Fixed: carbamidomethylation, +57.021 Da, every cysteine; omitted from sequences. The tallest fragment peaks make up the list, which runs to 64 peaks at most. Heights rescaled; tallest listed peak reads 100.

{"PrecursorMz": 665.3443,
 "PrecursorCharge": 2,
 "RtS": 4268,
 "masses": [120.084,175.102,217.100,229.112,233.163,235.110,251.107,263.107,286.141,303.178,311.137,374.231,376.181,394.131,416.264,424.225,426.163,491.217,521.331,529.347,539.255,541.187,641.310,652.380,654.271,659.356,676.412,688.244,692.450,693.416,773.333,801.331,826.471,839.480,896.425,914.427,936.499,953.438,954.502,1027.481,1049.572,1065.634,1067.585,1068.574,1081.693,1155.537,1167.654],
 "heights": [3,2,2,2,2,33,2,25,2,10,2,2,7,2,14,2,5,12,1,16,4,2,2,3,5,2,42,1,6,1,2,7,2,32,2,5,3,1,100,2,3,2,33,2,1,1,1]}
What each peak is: 235.110 a2, 263.107 b2, 303.178 y2, 311.137 internal YF, 376.181 b3, 416.264 y3, 424.225 internal YFL, 426.163 internal DYF, 491.217 b4, 529.347 y4, 654.271 b5, 676.412 y5, 801.331 b6, 839.480 y6, 896.425 b7-H2O, 914.427 b7, 936.499 y7-H2O, 954.502 y7, 1049.572 y8-H2O, 1067.585 y8
Candidate peptides:
1. DFIDYFLIQR - 0.99
Mods: none
Elemental formula: C64H92N14O17
Explained intensity: 86%
Bond coverage: 7 of 9
Order not shown by the fragments: D1-F2, Q9-R10

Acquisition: Cleavage enzyme: trypsin.